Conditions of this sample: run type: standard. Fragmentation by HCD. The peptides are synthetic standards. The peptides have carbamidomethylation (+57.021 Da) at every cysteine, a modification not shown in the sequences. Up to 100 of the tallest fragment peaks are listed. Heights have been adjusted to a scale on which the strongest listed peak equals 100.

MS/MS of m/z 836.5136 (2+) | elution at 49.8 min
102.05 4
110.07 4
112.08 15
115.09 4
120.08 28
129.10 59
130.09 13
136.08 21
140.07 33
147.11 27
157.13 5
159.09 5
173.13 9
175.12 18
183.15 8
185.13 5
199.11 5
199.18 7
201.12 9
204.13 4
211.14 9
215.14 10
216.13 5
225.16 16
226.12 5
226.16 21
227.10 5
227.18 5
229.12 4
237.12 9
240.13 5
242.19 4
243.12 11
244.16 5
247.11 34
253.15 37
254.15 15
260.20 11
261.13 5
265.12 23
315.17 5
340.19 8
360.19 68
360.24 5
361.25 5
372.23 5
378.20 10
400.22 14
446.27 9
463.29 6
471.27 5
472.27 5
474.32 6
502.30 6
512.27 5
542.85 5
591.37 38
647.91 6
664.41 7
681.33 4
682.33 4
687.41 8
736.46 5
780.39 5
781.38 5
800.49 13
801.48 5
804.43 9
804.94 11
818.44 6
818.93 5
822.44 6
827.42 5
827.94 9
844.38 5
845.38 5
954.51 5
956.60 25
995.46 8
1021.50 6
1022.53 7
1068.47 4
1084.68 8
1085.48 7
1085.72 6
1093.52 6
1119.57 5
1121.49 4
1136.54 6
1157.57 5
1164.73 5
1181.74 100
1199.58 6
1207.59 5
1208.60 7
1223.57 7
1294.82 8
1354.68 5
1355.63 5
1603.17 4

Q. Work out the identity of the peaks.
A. 175.12 is y1 +R; 446.27 is y4 +TGL; 687.41 is y6 +QI; 800.49 is y7 +L; 956.60 is y9 +GV; 1084.68 is y10 +K; 542.85 is y10^2; 1181.74 is y11 +P; 591.37 is y11^2; 1294.82 is y12 +L; 647.91 is y12^2; 265.12 is b2 +YT; 378.20 is b3 +L; 664.41 is b12^2; 1164.73 is y11-NH3; 247.11 is b2-H2O; 360.19 is b3-H2O; 237.12 is a2; 136.08 is Y immonium

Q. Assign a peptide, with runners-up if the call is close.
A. YTLLPKGVLQITGLR [confident]

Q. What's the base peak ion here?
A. The peak at m/z 1181.74 is y11: the last 11 residues (PKGVLQITGLR), charge 1+.

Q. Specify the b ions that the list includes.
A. b2, b3 and b12.

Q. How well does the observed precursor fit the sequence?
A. A theoretical m/z of 836.5114 puts the error at +2.6 ppm.